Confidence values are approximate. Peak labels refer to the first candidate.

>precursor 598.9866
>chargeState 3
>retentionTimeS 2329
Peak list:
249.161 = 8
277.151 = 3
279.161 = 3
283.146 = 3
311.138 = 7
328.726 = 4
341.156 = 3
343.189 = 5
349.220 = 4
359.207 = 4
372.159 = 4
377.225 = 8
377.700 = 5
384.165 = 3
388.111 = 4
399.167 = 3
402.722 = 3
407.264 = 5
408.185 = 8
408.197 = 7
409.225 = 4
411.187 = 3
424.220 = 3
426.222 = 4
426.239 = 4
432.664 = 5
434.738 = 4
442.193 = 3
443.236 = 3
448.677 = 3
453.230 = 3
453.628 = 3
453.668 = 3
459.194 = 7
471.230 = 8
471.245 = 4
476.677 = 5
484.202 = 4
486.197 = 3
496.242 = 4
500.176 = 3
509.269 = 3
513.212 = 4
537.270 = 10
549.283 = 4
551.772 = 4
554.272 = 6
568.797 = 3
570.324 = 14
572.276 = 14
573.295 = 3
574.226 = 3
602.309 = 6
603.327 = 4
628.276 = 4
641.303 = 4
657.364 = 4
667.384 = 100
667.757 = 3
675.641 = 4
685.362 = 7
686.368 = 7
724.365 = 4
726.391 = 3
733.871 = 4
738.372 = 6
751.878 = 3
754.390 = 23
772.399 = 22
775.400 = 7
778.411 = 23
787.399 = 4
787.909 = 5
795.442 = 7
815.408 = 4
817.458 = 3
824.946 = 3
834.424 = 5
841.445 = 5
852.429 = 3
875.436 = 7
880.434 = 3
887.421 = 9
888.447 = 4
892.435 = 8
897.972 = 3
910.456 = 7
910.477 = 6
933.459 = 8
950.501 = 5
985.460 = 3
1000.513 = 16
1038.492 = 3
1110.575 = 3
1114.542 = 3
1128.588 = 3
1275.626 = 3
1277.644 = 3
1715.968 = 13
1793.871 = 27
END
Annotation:
407.26 → y3
570.32 → y4
667.38 → y5
795.44 → y6
910.48 → y7
1110.58 → y9
841.45 → y14^2
277.15 → b2
471.23 → b4
572.28 → b5
685.36 → b6
343.19 → b6^2
772.40 → b7
1000.51 → b9
1128.59 → b10
778.41 → y6-NH3
603.33 → y10-H2O^2
453.23 → b4-H2O
554.27 → b5-H2O
754.39 → b7-H2O
377.70 → b7-H2O^2
249.16 → a2
897.97 → p^2
283.15 → int. YF-CO
311.14 → int. YF
424.22 → int. YFL
What it could be:
- LYGHTLSLDQPYFLK (99%)
Mods: none
Chemical formula: C86H127N19O23
Precursor error: +1.5 ppm
Explained intensity: 47%
Source protein: Multidrug/protein/lipid ABC transporter family, ATP-binding and permease protein (CCNA_03383, A0A0H3CD50)
Species: Caulobacter vibrioides

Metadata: Source organism: Caulobacter vibrioides NA1000. Experimental condition: strain: NA1000; material: whole cells. Digestion: trypsin. Acquired on timsTOF Pro.